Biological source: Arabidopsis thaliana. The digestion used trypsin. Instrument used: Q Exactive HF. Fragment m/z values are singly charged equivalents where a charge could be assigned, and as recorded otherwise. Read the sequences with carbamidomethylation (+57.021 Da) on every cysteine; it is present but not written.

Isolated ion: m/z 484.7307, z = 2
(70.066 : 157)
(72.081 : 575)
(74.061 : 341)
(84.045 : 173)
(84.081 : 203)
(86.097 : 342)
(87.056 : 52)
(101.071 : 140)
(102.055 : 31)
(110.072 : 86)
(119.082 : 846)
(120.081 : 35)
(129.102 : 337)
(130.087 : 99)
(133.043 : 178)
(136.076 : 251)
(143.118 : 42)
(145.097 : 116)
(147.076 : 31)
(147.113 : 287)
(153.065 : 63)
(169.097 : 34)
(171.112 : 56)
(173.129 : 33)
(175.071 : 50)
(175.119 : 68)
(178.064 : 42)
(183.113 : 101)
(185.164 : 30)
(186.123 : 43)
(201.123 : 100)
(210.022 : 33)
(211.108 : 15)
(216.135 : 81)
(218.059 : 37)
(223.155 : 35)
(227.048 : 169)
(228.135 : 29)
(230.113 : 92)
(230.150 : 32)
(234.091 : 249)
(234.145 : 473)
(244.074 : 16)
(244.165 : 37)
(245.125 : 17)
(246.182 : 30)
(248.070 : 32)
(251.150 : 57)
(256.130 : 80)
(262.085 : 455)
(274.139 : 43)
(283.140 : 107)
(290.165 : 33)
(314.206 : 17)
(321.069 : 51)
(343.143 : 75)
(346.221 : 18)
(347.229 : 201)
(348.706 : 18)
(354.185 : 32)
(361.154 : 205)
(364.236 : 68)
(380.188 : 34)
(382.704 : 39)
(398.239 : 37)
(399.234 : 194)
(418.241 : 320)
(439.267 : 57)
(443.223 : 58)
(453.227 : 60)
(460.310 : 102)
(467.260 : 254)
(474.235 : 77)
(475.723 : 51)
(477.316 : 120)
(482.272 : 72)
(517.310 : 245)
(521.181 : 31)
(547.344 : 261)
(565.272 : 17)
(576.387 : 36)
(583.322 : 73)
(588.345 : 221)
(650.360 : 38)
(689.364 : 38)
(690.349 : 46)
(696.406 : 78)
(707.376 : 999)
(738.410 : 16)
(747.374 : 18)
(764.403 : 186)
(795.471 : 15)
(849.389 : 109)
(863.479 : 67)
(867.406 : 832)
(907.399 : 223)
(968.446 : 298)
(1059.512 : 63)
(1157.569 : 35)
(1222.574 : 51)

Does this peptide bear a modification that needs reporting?
No, nothing to report.

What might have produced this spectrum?
1. TCCSLLSK | confident

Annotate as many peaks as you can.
[(707.376, "y(6)"), (867.406, "y(7)"), (234.145, "y(2)"), (262.085, "b(2)"), (86.097, "L/I immonium"), (74.061, "a(1)"), (129.102, "y(1)-H2O"), (147.113, "y(1)"), (547.344, "y(5)"), (234.091, "a(2)"), (361.154, "int. CSL"), (84.081, "K-NH3 immonium"), (347.229, "y(3)"), (133.043, "C(cam) immonium"), (849.389, "y(7)-H2O"), (460.310, "y(4)"), (130.087, "y(1)-NH3"), (216.135, "y(2)-H2O"), (474.235, "int. CSLL"), (343.143, "int. CSL-H2O"), (475.723, "prec-H2O++"), (690.349, "y(6)-NH3"), (689.364, "y(6)-H2O"), (521.181, "int. CCSL"), (314.206, "int. SLL"), (244.074, "b(2)-H2O")]

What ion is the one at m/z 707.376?
The peak at m/z 707.376 is the ion y(6), which here means the last 6 residues (CSLLSK), charge 1+.